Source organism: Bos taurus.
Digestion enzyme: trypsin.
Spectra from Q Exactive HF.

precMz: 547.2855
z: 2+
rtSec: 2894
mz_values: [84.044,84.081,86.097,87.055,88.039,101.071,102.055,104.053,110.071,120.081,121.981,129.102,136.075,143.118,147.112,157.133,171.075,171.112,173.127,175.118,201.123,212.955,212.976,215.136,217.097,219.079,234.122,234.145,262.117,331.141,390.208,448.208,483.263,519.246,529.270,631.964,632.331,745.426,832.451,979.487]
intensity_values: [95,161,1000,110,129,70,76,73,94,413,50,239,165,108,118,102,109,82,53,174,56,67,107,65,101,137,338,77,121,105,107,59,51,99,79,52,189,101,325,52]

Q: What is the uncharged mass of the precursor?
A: That works out to 1092.556 Da: (m/z − 1.00728) × 2.

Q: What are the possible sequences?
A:
1) NFSLLESQR (0.99)

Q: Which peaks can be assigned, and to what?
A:
- imm(E-H2O), 84.04
- imm(L/I), 86.10
- a1+, 87.06
- imm(Q), 101.07
- imm(E), 102.06
- imm(F), 120.08
- internal SL-CO, 173.13
- y1+, 175.12
- internal SL, 201.12
- a2+, 234.12
- b2+, 262.12
- b3-H2O+, 331.14
- y3+, 390.21
- y4+, 519.25
- y5+, 632.33
- y6+, 745.43
- y7+, 832.45

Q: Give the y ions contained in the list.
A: y1, y3, y4, y5, y6 and y7.

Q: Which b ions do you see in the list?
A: b2.